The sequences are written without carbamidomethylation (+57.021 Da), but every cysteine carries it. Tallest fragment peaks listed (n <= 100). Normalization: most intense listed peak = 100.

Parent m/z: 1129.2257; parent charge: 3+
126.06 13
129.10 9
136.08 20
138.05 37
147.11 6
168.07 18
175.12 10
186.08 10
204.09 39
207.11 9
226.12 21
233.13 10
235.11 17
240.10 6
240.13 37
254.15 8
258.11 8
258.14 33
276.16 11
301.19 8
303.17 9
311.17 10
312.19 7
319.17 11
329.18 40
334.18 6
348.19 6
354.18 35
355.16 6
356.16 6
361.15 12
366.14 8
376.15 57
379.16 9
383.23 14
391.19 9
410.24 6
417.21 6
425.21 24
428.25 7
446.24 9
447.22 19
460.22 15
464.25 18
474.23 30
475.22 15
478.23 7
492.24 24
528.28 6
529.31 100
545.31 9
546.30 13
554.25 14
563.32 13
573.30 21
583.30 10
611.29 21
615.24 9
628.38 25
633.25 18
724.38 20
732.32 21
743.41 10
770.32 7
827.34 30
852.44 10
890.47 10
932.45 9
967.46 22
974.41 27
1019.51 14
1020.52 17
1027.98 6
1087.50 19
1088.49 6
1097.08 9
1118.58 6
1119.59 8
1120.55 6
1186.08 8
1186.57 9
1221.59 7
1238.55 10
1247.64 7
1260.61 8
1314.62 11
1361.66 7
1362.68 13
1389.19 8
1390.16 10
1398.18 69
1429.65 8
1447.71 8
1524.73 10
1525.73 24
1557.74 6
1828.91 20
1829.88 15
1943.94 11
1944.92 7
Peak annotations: 147.11 y1, 276.16 y2, 554.25 y4, 770.32 y6, 827.34 y7, 974.41 y8, 1087.50 y9, 1314.62 y11, 1429.65 y12, 1943.94 y17, 1186.08 y20++, 1221.59 y21++, 1398.18 y24++, 1447.71 y25++, 258.14 b3, 329.18 b4, 492.24 b5, 1828.91 b17, 129.10 y1-H2O, 1027.98 y18-NH3++, 1389.19 y24-H2O++, 240.13 b3-H2O, 311.17 b4-H2O, 474.23 b5-H2O, 573.30 b6-H2O, 301.19 a4, 464.25 a5, 334.18 internal AYV, 348.19 internal IAY, 354.18 internal PQQ, 425.21 internal PQQA, 611.29 internal PQQAW, 724.38 internal PQQAWI, 136.08 Y immonium
Call: GSIAYVPQQAWIQN[Deamidated]GTIKDNILFGSEYDEK
Est. probability: 0.80
Other candidates: anything else (prob. 0.20)
Measured neutral mass: 3384.655 Da

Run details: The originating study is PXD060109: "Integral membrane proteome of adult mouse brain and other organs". Source species: Mus musculus. Label-free quantitative proteomics of integral membrane fractions from brain and other organs of adult wild-type mice, used to compare the abundance of calcium transport systems (PMCA, NCX, SERCA) across tissues. There is one run per tissue. Experimental condition: genotype: wild type; material: kidney; extract: integral membrane fraction (carbonate-extracted); time: adult. The enzyme used for digestion was trypsin.